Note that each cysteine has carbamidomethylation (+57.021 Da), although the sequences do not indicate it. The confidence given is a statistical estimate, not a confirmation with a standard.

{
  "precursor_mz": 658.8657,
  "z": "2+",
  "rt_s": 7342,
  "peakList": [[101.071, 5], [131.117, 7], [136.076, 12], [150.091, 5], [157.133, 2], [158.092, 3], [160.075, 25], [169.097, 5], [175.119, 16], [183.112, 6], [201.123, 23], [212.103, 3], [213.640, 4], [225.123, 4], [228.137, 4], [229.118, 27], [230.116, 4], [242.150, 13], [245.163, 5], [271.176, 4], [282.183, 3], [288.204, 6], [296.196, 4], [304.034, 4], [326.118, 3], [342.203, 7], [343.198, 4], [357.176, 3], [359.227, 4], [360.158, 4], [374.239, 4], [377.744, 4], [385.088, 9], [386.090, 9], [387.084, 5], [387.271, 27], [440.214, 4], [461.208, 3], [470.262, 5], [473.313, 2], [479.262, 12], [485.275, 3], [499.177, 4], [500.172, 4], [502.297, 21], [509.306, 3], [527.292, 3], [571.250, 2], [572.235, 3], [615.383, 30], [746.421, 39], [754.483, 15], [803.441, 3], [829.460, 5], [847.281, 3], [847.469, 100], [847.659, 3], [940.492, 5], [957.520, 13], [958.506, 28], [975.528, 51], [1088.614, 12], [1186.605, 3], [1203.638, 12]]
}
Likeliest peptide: LDIQTMLDVLR
Confidence in the match: very high, 99%
Lower-ranked matches: none close
PTMs: none
Molecular formula: C57H101N15O18S
Monoisotopic mass: 1315.7170 Da
Error: -0.1 ppm
Explained intensity: 72%
Bond coverage: 10 of 10
Organism: Helicobacter cinaedi
Measured neutral mass: 1315.717 Da
Ions assigned: y1+ at 175.119, y2+ at 288.204, y3+ at 387.271, y4+ at 502.297, y5+ at 615.383, y6+ at 746.421, y7+ at 847.469, y8+ at 975.528, y9+ at 1088.614, y10+ at 1203.638, b2+ at 229.118, b3+ at 342.203, b4+ at 470.262, y1-NH3+ at 158.092, y2-NH3+ at 271.176, y4-NH3+ at 485.275, y7-H2O+ at 829.460, y8-H2O+ at 957.520, y8-NH3+ at 958.506, y8-H2O++ at 479.262, y10-NH3+ at 1186.605, a2+ at 201.123, int. IQ at 242.150, int. IQT at 343.198, int. DIQ at 357.176, int. MLD at 360.158, int. TMLD at 461.208, immonium Q at 101.071

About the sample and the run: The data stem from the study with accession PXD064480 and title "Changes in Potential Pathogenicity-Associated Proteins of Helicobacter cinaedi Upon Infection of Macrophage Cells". Sample from Helicobacter cinaedi CCUG 18818 = ATCC BAA-847. Conditions of this sample: strain: ATCC BAA-847. Protease used: trypsin. Analysis was carried out on Q Exactive HF.